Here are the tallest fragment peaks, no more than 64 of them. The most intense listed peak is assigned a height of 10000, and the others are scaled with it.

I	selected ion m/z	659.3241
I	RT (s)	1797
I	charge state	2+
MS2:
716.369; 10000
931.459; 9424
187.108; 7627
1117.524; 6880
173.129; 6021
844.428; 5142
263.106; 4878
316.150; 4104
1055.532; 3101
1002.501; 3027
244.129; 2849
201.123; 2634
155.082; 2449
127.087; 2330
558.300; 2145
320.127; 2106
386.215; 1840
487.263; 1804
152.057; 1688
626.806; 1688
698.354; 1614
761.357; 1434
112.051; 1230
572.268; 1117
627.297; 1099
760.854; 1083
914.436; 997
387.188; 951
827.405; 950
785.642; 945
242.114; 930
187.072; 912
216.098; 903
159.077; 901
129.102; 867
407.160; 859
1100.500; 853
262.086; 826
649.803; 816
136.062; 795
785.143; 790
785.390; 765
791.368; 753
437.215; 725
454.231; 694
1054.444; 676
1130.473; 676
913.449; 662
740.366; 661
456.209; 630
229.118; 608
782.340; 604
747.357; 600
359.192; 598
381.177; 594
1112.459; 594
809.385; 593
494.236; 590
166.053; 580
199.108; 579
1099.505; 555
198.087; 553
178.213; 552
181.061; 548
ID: SLDASQGTATGPRG
Estimated confidence: 99%
Modifications: none; Chemical formula: C52H88N18O22; Theoretical neutral mass: 1316.6321 Da; Matched intensity: 59%; Bond coverage: 8 of 13; Order not shown by the fragments: S1-L2, G7-T8, G11-G14
Labelled peaks:
* 127.087 = int GP-CO
* 155.082 = int GP
* 159.077 = int AS
* 173.129 = a2
* 187.072 = int DA
* 198.087 = int SQ-H2O
* 201.123 = b2
* 216.098 = int SQ
* 229.118 = int LD
* 316.150 = b3
* 359.192 = a4
* 386.215 = y4
* 387.188 = b4
* 456.209 = b5-H2O
* 487.263 = y5
* 558.300 = y6
* 698.354 = y8-H2O
* 716.369 = y8
* 827.405 = y9-NH3
* 844.428 = y9
* 913.449 = y10-H2O
* 931.459 = y10
* 1002.501 = y11
* 1099.505 = y12-H2O
* 1100.500 = y12-NH3
* 1117.524 = y12

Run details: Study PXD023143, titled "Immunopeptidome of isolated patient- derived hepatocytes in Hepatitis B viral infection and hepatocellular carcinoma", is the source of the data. The sample originates from Homo sapiens. Sample conditions: extract: HLA-I bound peptides (immunoprecipitation). The analysis was done without digesting the sample with a protease. Peptides were fragmented with HCD and the spectra were recorded on Orbitrap Fusion Lumos.